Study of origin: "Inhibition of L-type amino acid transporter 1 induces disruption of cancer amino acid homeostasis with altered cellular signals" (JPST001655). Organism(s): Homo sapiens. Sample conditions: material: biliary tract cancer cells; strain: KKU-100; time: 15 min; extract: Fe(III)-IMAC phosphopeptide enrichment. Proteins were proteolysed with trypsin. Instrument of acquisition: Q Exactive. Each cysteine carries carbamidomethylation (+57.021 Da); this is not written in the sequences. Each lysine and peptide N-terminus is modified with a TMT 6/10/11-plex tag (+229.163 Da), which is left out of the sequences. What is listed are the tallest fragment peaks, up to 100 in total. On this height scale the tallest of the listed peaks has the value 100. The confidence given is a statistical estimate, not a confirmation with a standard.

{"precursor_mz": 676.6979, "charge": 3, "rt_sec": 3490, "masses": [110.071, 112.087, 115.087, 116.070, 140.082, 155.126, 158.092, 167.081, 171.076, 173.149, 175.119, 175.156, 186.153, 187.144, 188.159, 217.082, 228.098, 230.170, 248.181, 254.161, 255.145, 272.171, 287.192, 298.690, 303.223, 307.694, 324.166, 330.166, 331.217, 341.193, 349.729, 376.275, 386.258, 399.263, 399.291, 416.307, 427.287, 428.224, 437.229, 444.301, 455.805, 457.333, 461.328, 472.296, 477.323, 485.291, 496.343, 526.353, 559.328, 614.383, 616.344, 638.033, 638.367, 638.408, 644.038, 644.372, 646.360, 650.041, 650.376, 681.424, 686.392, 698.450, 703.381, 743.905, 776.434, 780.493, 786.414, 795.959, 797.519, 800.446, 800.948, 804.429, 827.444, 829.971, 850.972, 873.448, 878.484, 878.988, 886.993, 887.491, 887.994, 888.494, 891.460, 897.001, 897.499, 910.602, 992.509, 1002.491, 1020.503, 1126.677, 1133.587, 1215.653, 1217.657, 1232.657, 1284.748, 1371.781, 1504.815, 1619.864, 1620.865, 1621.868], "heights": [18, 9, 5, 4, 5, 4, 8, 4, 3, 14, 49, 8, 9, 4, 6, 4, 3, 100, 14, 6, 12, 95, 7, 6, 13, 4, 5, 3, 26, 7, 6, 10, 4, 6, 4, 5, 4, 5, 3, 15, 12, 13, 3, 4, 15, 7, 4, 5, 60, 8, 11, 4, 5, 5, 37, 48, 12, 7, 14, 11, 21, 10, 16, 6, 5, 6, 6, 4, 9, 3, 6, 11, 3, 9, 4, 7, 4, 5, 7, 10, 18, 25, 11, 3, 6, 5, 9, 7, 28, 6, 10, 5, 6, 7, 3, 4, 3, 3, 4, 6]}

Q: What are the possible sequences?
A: TLDSGTSEIVKS(ph)PR
How sure: very high

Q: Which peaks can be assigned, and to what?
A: y1 at 175.12; y2 at 272.17; b1 at 331.22; b2 at 444.30; b3 at 559.33; b4 at 646.36; b5 at 703.38; b6 at 804.43; b7 at 891.46; b8 at 1020.50; b9 at 1133.59; b10 at 1232.66; y1-NH3 at 158.09; y2-H2O at 254.16; y2-NH3 at 255.15; y3-H3PO4 at 341.19; y4-H3PO4 at 698.45; y4-H3PO4++ at 349.73; y5-H3PO4 at 797.52; y5-H3PO4++ at 399.26; y6-H3PO4 at 910.60; y6-H3PO4++ at 455.81; y8-H3PO4 at 1126.68; y10-H3PO4 at 1284.75; y11-H3PO4 at 1371.78; y11-H3PO4++ at 686.39; y12-H3PO4++ at 743.91; y13-H3PO4++ at 800.45; b6-H2O at 786.41; b7-H2O at 873.45; b8-H2O at 1002.49; b12-H3PO4++ at 829.97; a1 at 303.22; a2 at 416.31; a6 at 776.43; a8 at 992.51; p-H3PO4+++ at 644.04; int(SE) at 217.08; int(SEI) at 330.17; int(VK) at 457.33; Imm-R-NH3 at 112.09; cleaved tag at 230.17; p-H3PO4+++ isotope at 644.37; y13-H3PO4++ isotope at 800.95

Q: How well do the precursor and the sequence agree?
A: Computed m/z 676.6975, giving +0.6 ppm error.

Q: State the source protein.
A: ESF1 homolog (ESF1, Q9H501), residues 187 to 200.

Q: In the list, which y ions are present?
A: y1 and y2.

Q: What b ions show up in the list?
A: b1, b2, b3, b4, b5, b6, b7, b8, b9 and b10.